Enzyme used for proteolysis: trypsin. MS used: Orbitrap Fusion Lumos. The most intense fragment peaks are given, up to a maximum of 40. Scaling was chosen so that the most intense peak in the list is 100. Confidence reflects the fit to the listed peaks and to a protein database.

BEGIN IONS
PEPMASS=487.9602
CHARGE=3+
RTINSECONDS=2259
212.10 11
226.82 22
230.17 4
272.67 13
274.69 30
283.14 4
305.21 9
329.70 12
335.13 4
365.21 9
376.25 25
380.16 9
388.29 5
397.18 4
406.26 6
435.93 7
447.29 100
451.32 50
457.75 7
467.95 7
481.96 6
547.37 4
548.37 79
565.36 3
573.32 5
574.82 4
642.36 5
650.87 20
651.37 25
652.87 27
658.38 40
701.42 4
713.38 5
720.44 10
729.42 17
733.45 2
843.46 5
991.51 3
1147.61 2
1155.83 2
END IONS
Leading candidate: [TMTpro]-AAPNANAPK[TMTpro]
Chance of being right: 99%
Alternatives: none found
Error: -0.6 ppm | Share of listed intensity explained: 64% | Bonds covered: 7 of 8 | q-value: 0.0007 | From protein: ABC-type Dipeptide transport protein, periplasmic (dppA, Q6MQU9) | Location: 22-30 | Taxon: Bdellovibrio bacteriovorus | Neutral mass: 1460.859 Da | Peptide ends: one end was not made by the enzyme
Peak assignments: 212.10: int PN | 274.69: y2++ | 283.14: int APN | 305.21: intact tag | 376.25: b1 | 397.18: int PNAN | 447.29: b2 | 451.32: y1 | 481.96: prec-H2O+++ | 548.37: y2 | 658.38: b4 | 701.42: a5 | 729.42: b5 | 733.45: y4 | 843.46: b6